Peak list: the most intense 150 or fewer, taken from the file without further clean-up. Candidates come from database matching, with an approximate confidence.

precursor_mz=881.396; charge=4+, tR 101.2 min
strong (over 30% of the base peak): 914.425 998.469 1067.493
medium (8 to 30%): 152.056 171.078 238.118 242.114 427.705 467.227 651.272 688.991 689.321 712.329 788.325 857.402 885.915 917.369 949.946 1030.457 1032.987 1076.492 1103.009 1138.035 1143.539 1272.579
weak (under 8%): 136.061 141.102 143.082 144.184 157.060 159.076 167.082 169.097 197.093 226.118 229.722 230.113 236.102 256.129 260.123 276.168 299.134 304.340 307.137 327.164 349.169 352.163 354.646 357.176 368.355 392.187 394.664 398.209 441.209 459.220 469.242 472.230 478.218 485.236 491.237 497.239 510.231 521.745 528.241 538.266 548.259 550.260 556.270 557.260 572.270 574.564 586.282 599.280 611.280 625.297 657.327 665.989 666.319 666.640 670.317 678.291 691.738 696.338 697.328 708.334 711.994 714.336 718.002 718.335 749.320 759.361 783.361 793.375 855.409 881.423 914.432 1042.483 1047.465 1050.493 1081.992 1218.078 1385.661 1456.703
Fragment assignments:
141.102: int. AP-CO
143.082: int. AA
159.076: int. SA
169.097: int. AP
171.078: b2-H2O
226.118: int. PAG
230.113: int. SAA
238.118: int. APS-H2O
242.114: b3-H2O
256.129: int. APS
260.123: b3
327.164: int. APSA
357.176: b4
394.664: y6 2+
485.236: int. PSAAAS
491.237: y4
497.239: b6-H2O
572.270: y9 2+
586.282: b7
651.272: y5
657.327: b8
665.989: y19 3+
666.319: y19 3+ isotope
788.325: y6
793.375: y13 2+
857.402: y15 2+
885.915: y16 2+
914.425: y17 2+
917.369: y7
949.946: y18 2+
998.469: y19 2+
1030.457: y8
1032.987: y20-H3PO4 2+
1042.483: b13-H2O
1076.492: y21-H3PO4 2+
1143.539: y9
1272.579: y10
1385.661: y11
1456.703: y12
ID: STAPSAAASASASAAASS(ph)PAGGGAEALELLEHC(cam)GVC(cam)R (likely, 65%); or STAPSAAAS(ph)ASASAAASSPAGGGAEALELLEHC(cam)GVC(cam)R (unlikely, 15%); or STAPSAAASAS(ph)ASAAASSPAGGGAEALELLEHC(cam)GVC(cam)R (unlikely, 10%); or STAPSAAASASAS(ph)AAASSPAGGGAEALELLEHC(cam)GVC(cam)R (unlikely, 5%)
Protein match: Transcription intermediary factor 1-beta (TRIM28, Q13263) | Location: 33-69 | Taxon: Homo sapiens

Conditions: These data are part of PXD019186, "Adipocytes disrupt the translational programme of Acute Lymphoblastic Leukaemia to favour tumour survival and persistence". Source organism: Homo sapiens. The study asks how bone marrow adipocytes change the signalling of acute lymphoblastic leukaemia cells. Nalm-6 cells were co-cultured with 3T3-L1 adipocytes or pre-adipocytes for 24 or 72 h, then profiled by label-free phosphoproteomics. There were two biological replicates per condition, each injected twice. Enzymatic digestion was performed using trypsin. Source instrument: Q Exactive.